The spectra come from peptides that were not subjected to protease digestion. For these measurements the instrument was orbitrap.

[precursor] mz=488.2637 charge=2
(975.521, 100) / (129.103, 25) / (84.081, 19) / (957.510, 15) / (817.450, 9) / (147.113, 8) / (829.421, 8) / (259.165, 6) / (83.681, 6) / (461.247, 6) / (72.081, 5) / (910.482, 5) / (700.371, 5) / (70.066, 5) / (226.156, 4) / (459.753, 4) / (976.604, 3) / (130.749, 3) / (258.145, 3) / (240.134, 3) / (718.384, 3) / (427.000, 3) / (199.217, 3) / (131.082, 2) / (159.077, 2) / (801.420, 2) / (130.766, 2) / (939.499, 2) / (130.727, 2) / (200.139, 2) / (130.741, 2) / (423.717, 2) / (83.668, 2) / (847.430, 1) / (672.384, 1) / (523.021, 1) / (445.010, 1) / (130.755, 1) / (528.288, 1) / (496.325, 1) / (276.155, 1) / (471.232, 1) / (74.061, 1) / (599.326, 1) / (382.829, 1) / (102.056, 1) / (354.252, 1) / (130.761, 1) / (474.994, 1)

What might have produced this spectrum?
GTVNRATEK
Confidence in the match: almost certain

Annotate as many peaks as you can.
  72.081 imm V
  74.061 imm T
  84.081 imm K-NH3
  102.056 imm E
  129.103 y(1)-H2O
  131.082 a(2)
  147.113 y(1)
  159.077 b(2)
  240.134 b(3)-H2O
  258.145 b(3)
  276.155 y(2)
  459.753 y(8)++
  528.288 b(5)
  599.326 b(6)
  700.371 b(7)
  718.384 y(6)
  801.420 a(8)
  817.450 y(7)
  829.421 b(8)
  975.521 prec

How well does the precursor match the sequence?
Computed m/z 488.2645, giving -1.7 ppm error.

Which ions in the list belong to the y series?
y1, y2, y6, y7 and y8.